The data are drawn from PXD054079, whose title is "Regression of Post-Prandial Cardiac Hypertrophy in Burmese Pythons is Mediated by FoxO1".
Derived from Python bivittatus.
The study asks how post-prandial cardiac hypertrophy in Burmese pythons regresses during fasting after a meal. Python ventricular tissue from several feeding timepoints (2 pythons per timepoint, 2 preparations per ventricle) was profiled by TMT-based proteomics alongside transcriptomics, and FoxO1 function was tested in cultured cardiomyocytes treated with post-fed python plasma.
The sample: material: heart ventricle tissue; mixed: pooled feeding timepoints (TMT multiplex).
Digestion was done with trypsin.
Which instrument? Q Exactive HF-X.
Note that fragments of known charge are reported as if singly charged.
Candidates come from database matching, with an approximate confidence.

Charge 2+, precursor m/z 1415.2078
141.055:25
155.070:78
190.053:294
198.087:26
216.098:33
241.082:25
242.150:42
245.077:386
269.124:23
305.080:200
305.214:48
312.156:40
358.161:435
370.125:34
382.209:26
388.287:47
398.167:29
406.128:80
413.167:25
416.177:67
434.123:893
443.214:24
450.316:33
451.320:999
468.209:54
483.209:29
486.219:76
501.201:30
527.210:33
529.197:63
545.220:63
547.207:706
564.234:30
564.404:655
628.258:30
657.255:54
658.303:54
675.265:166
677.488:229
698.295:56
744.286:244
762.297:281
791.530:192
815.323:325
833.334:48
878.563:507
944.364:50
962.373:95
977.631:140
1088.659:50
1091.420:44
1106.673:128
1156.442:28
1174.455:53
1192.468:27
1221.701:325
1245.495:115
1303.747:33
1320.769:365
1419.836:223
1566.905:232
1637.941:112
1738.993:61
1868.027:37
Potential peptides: {"(ac)-M(ox)DELQSAEETAFVVDEVSNIIK(tmtpro)": 0.99}
Modified residues: acetylation on the N-terminus, oxidation on M1 and a TMTpro tag on K22 | Chemical formula: C116[13C]7H198N26[15N]2O45S | Calculated mass: 2828.3962 Da | Mass error: +1.7 ppm | Explained intensity: 93% | Bonds covered: 21 of 21 | Precursor neutral mass: 2828.401 Da | Order not shown by the fragments: none
Peak assignments:
190.053 → b1
198.087 → internal QS-H2O
216.098 → internal QS
241.082 → b2-CH4SO
242.150 → internal LQ
245.077 → internal DE
305.080 → b2
305.214 → tag ion
358.161 → internal DEL
370.125 → b3-CH4SO
406.128 → a3
416.177 → internal QSAE
434.123 → b3
443.214 → internal VVDE
451.320 → y1
483.209 → b4-CH4SO
486.219 → internal DELQ
529.197 → b4-H2O
547.207 → b4
564.404 → y2
657.255 → b5-H2O
675.265 → b5
677.488 → y3
698.295 → b6-CH4SO
744.286 → b6-H2O
762.297 → b6
791.530 → y4
815.323 → b7-H2O
833.334 → b7
878.563 → y5
944.364 → b8-H2O
962.373 → b8
977.631 → y6
1088.659 → y7-H2O
1091.420 → b9
1106.673 → y7
1174.455 → b10-H2O
1192.468 → b10
1221.701 → y8
1245.495 → b11-H2O
1303.747 → y9-NH3
1320.769 → y9
1419.836 → y10
1566.905 → y11
1637.941 → y12
1738.993 → y13
1868.027 → y14